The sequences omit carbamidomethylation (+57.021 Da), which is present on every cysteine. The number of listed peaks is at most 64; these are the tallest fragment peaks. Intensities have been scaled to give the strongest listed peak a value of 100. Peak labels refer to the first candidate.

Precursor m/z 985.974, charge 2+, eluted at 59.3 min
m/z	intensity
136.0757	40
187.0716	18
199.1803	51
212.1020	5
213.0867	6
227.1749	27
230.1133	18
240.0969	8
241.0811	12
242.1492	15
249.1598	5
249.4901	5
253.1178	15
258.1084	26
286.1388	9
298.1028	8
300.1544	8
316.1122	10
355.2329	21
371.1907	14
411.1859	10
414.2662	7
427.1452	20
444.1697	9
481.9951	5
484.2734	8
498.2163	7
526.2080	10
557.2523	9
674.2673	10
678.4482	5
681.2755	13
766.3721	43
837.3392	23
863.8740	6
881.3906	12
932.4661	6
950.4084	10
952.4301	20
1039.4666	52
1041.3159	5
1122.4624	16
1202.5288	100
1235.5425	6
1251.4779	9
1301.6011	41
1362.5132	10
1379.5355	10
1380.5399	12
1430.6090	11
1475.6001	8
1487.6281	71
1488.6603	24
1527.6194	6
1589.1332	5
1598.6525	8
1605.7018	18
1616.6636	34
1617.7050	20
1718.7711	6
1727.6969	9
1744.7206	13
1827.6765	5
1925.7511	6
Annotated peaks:
y2 +YA 253.1178
y6 766.3721
y7 +D 881.3906
y8 +A 952.4301
y9 +S 1039.4666
y10 +Y 1202.5288
y11 +V 1301.6011
b2 +LL 227.1749
b3 +Q 355.2329
b4 +E 484.2734
b8 932.4661
y15-H2O++ 863.8740
a2 199.1803
internal-EG 187.0716
internal-QE-CO 230.1133
internal-QE-H2O 240.0969
internal-LQ 242.1492
internal-QE 258.1084
internal-GEV 286.1388
internal-EGE-H2O 298.1028
internal-EGE 316.1122
internal-LQE 371.1907
internal-QEGE 444.1697
imm(Y) 136.0757
Candidate sequences: {"LLQEGEVYSADREDLYA": "confident"}
Molecular formula: C86H131N21O32 | Theoretical neutral mass: 1969.9269 Da | Intensity explained: 55% | Bond coverage: 10 of 16 | Protein's organism: Homo sapiens | Neutral mass: 1969.933 Da | Order not shown by the fragments: G5-E6, R12-L15, Y16-A17

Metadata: Sample source (organism): Homo sapiens. Sample details: clinical group: histologically normal; time: adult; material: B cells; extract: basic reversed-phase peptide fractionation; method: basic reversed-phase fractionation, LTQ Orbitrap Elite; fraction: 02. Peptide fragmentation: HCD.